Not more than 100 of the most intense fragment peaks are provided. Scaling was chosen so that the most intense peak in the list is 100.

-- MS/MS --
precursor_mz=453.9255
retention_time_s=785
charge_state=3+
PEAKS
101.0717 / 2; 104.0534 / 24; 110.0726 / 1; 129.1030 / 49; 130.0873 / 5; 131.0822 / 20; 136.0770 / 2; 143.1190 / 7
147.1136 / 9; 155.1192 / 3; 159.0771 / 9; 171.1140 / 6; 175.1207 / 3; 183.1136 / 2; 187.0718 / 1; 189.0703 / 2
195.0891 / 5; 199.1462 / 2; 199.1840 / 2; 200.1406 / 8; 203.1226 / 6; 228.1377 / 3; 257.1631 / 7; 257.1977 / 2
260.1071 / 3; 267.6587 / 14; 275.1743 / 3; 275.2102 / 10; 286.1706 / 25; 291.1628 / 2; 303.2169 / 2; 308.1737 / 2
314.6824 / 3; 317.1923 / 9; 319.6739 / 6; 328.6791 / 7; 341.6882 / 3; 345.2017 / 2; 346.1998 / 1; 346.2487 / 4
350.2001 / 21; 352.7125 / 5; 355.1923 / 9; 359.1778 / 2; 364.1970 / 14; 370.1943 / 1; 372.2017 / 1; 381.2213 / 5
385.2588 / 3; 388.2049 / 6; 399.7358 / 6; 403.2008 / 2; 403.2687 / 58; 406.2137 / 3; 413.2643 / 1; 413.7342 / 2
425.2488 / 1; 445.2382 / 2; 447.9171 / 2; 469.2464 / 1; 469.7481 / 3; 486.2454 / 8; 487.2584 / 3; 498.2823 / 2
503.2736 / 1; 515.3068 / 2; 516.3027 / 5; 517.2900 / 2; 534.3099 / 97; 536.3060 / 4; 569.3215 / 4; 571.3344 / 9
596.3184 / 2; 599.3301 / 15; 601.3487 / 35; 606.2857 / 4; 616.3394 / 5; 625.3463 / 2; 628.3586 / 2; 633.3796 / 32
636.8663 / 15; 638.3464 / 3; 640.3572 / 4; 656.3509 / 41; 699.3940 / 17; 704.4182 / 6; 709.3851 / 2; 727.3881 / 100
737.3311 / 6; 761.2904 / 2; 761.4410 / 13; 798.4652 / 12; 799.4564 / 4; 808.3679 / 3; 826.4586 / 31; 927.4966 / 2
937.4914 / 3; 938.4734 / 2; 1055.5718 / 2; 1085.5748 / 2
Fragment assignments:
ion	m/z
y1	147.11
y2	275.21
y3	346.25
y4	403.27
y5	534.31
y5^2+	267.66
y6	633.38
y6^2+	317.19
y7	704.42
y7^2+	352.71
y8	761.44
y8^2+	381.22
y13^2+	601.35
y14^2+	636.87
b2	159.08
b4	372.20
b6	486.25
b7	599.33
b8	656.35
b8^2+	328.68
b9	727.39
b9^2+	364.20
b10	826.46
b10^2+	413.73
y1-H2O	129.10
y1-NH3	130.09
y2-H2O	257.20
y4-H2O	385.26
y14-NH3^2+	628.36
b7-H2O^2+	291.16
b8-H2O	638.35
b8-H2O^2+	319.67
b9-H2O	709.39
b9-H2O^2+	355.19
a2	131.08
a7	571.33
a9	699.39
a10	798.47
p-H2O^3+	447.92
int. GL-CO	143.12
int. GL	171.11
int. MG	189.07
int. AK	200.14
int. GGL	228.14
int. GAK	257.16
int. MGA	260.11
int. GAVM	359.18
int. MGAK	388.20
M immonium	104.05
Peptide call: SAGRGGLGAVMGAKK - 0.99
PTMs: none
Molecular formula: C56H102N20O17S
Theoretical neutral mass: 1358.7453 Da
Protein: Aldehyde ferredoxin oxidoreductase (C3Y92_00790, A0A4V0YQC8)
Order taken from the database: G3-R4

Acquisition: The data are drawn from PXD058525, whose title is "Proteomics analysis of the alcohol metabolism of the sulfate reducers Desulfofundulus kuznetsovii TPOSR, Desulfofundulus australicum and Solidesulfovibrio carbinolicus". Sample conditions: material: cells; genotype: wild type; treatment: electron donor: methanol; dose: 20 mM; medium: sulfate basal medium with cobalt and vitamin B12; time: mid-exponential phase. Proteins were subjected to digestion with trypsin. Instrument: Orbitrap Exploris 480, HCD.